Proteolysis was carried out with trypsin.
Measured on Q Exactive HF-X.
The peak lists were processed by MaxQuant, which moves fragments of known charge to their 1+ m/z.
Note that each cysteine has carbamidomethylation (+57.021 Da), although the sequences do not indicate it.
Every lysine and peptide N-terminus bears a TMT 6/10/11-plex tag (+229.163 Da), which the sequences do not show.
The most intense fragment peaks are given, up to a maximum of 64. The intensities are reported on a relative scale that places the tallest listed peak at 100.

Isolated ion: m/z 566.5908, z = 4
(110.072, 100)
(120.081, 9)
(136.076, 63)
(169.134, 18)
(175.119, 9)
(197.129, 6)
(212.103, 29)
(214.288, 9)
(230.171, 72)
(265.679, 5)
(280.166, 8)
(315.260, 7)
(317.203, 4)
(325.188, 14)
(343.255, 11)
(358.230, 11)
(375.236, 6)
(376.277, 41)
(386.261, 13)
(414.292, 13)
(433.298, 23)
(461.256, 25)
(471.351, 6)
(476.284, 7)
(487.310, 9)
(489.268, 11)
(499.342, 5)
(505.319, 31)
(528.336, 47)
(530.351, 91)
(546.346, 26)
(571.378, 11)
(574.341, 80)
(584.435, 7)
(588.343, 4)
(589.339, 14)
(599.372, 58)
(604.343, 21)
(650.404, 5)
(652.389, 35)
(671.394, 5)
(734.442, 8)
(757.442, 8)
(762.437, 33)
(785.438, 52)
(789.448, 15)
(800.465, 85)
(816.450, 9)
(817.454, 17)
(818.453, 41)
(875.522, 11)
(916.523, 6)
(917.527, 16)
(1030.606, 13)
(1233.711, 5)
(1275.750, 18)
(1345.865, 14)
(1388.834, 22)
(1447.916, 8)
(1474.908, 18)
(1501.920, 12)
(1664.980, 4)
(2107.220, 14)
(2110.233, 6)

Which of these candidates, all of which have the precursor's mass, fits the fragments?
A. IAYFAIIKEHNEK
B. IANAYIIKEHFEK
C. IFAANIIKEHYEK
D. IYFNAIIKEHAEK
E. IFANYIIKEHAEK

Candidate B: IANAYIIKEHFEK. Compare the matched b and y ions: 4 for A, 16 for B, 3 for C, 3 for D and 3 for E.

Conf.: 99%
Annotation:
  110.07 imm H
  230.17 tag ion
  136.08 imm Y
  599.37 b4
  528.34 b3
  376.28 y1
  652.39 y3
  762.44 b5
  505.32 y2
  1388.83 y7
  1275.75 y6
  1474.91 b9
  789.45 y4
  1345.87 b8
  414.29 b2
  1501.92 y8
  343.26 b1
  571.38 a4
  875.52 b6
  487.31 y2-18
  120.08 imm F
  734.44 a5
  315.26 a1
  584.44 IIK internal
  916.52 y11-18^2+
  471.35 IK internal
  1664.98 y9